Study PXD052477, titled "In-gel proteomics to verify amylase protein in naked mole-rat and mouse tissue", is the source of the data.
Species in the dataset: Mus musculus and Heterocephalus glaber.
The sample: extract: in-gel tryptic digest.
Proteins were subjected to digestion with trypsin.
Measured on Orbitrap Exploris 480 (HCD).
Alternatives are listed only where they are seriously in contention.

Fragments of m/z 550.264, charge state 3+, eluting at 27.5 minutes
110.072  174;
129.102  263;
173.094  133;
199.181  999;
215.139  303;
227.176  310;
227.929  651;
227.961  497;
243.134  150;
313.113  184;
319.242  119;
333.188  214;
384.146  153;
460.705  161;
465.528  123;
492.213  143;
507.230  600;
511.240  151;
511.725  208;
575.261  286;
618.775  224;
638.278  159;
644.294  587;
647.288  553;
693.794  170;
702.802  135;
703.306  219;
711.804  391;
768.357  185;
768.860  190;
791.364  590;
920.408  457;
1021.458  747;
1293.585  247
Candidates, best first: {"ILEGSGATEFHC(+71.04)SAR": "90%"}
Bond coverage: 11 of 14; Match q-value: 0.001; Neutral mass: 1647.770 Da; Residues whose order the peaks leave open: G6-A7, S13-R15
Annotation:
110.07 → imm. H
173.09 → int AT
199.18 → a2
215.14 → int LE-CO
227.18 → b2
243.13 → int LE
333.19 → y3
460.71 → y7 2+
507.23 → y4
511.24 → y8 2+
575.26 → y10 2+
618.78 → y11 2+
638.28 → y12-H2O 2+
644.29 → y5
647.29 → y12 2+
702.80 → y13-H2O 2+
703.31 → y13-NH3 2+
711.80 → y13 2+
768.36 → y14 2+
768.86 → y14 2+ iso1
791.36 → y6
920.41 → y7
1021.46 → y8
1293.59 → y12